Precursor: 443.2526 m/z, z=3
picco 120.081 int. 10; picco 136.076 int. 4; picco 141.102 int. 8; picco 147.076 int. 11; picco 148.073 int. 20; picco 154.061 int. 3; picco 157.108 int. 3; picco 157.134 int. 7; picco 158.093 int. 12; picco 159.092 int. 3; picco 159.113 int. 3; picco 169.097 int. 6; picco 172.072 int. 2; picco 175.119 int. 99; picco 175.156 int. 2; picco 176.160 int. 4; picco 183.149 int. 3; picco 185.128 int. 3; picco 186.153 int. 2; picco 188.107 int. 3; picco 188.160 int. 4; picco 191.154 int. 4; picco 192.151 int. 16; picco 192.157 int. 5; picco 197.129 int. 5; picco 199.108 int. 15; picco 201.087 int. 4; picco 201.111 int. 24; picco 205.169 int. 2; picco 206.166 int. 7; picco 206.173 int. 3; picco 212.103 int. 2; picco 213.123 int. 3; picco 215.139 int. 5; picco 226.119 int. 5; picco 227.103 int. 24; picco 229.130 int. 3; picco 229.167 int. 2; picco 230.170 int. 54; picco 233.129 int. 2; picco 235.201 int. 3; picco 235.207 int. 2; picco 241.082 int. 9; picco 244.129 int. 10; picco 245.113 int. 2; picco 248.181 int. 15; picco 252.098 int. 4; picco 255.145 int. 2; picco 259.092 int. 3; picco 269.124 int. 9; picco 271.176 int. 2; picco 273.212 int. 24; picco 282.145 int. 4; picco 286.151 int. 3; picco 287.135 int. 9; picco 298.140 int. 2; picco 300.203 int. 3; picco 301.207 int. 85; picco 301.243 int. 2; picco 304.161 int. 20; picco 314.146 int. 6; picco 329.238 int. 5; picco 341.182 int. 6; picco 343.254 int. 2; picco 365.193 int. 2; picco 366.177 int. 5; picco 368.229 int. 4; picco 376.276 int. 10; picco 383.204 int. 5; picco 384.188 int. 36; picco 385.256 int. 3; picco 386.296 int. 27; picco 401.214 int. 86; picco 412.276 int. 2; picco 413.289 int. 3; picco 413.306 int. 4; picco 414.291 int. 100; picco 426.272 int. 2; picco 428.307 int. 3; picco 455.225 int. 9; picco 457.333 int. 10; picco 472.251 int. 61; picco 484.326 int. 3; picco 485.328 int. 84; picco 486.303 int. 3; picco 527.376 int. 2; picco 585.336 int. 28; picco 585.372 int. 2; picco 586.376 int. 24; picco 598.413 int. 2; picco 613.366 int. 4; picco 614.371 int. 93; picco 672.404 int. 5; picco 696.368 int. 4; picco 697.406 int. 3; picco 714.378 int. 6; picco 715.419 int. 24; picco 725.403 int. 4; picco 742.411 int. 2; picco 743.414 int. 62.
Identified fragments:
175.12 → y1 +R
304.16 → y2 +E
401.21 → y3 +P
201.11 → y3^2
472.25 → y4 +A
585.34 → y5 +L
714.38 → y6 +E
301.21 → b1 +[+229.1629]-A
414.29 → b2 +I
485.33 → b3 +A
614.37 → b4 +E
743.41 → b5 +E
157.11 → y1-H2O
158.09 → y1-NH3
286.15 → y2-H2O
287.14 → y2-NH3
383.20 → y3-H2O
384.19 → y3-NH3
455.23 → y4-NH3
696.37 → y6-H2O
725.40 → b5-H2O
273.21 → a1
386.30 → a2
457.33 → a3
586.38 → a4
715.42 → a5
141.10 → int. AP-CO
157.13 → int. IA-CO
169.10 → int. AP
185.13 → int. IA
199.11 → int. PE-CO
201.09 → int. AE
227.10 → int. PE
241.08 → int. EE-H2O
259.09 → int. EE
298.14 → int. APE
230.17 → cleaved tag
Suggested sequence: [+229.1629]-AIAEELAPER (0.99)
PTMs: a TMT 6/10/11-plex tag on the N-terminus; Formula: C55[13C]4H99N14[15N]O19; Calculated mass: 1326.7346 Da; Explained intensity: 79%; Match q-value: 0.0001; Precursor neutral mass: 1326.736 Da

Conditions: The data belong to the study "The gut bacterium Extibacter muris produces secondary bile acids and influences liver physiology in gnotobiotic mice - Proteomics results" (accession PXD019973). Taxonomy: Mus musculus. The sample: material: liver. Peptides were produced with trypsin as the protease. Spectra were acquired on Q Exactive HF.